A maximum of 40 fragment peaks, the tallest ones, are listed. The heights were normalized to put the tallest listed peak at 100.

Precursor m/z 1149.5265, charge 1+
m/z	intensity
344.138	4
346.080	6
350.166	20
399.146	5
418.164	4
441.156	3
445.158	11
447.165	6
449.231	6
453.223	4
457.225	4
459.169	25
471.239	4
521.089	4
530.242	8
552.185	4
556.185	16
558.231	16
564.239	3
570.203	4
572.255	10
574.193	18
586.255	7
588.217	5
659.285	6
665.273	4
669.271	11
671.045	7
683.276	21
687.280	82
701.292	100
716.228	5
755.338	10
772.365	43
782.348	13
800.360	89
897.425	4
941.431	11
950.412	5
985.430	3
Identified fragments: y3 +PSF = 350.166, y4 +V = 449.231, b4 = 471.239, b5 +D = 586.255, b6 +D = 701.292, b7 +V = 800.360, b8 +P = 897.425, b6-H2O = 683.276, b7-H2O = 782.348, a7 = 772.365, internal-IDD = 344.138, internal-DDD = 346.080, internal-DDDV = 445.158, internal-IIDD = 457.225, internal-IDDD = 459.169
What it could be:
#1 EIIDDDVPSF (99%)
Explained intensity: 58%
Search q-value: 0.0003
Protein match: Beta-crystallin B2 (CRYBB2, P43320)
Position in protein: 123-132
Organism: Homo sapiens

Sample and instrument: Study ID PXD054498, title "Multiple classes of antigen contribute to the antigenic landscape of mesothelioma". The sample was sourced from Homo sapiens. Recorded for this sample: material: pleural effusion cells; clinical group: epithelioid malignant pleural mesothelioma; extract: HLA class I peptides (W6/32 immunoprecipitation). Digestion: none; peptides measured without protease treatment. MS/MS acquired on Bruker Daltonics timsTOF series.